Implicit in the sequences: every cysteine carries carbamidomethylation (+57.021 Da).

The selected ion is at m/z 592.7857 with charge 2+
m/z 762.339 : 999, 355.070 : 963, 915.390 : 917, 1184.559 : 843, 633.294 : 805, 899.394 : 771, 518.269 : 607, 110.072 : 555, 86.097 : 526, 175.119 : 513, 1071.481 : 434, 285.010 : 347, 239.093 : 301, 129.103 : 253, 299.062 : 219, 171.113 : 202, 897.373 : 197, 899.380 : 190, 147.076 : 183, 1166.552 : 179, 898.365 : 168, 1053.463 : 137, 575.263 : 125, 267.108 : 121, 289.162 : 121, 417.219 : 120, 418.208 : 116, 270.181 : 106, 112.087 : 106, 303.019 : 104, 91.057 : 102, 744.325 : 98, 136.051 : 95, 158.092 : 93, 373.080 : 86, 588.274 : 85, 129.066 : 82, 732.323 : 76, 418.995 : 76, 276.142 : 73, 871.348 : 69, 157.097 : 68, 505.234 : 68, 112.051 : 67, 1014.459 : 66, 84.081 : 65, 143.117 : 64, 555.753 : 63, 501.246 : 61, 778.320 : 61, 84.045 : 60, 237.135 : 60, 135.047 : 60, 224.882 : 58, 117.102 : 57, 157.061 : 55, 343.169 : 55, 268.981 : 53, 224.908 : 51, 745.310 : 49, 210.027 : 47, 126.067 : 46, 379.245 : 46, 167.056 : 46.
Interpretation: LGVH(ox)EDTQNR [0.75]
Precursor neutral mass: 1183.557 Da
Identified fragments:
y(1): 175.119
y(2): 289.162
y(3): 417.219
y(4): 518.269
y(5): 633.294
y(6): 762.339
y(7): 915.390
y(8): 1014.459
y(9): 1071.481
b(2): 171.113
b(3): 270.181
y(1)-NH3: 158.092
y(4)-NH3: 501.246
y(6)-H2O: 744.325
y(6)-NH3: 745.310
y(7)-H2O: 897.373
y(7)-NH3: 898.365
y(9)-H2O: 1053.463
a(2): 143.117
precursor: 1184.559
int GV-CO: 129.103
int GV: 157.097
imm(E-H2O): 84.045
imm(L/I): 86.097
imm(H): 110.072
imm(R-NH3): 112.087

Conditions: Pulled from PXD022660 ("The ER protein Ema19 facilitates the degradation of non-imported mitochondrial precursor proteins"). The study's record names Chlamydomonas reinhardtii and Saccharomyces cerevisiae. Recorded for this sample: material: cell lysate; medium: full medium with 2% glucose; extract: GFP-Trap co-immunoprecipitation, on-bead tryptic digest. The peptides come from proteins digested with trypsin. The mass spectrometer used for acquisition was Q Exactive HF. The software merged each recognised isotope cluster into one peak at charge 1.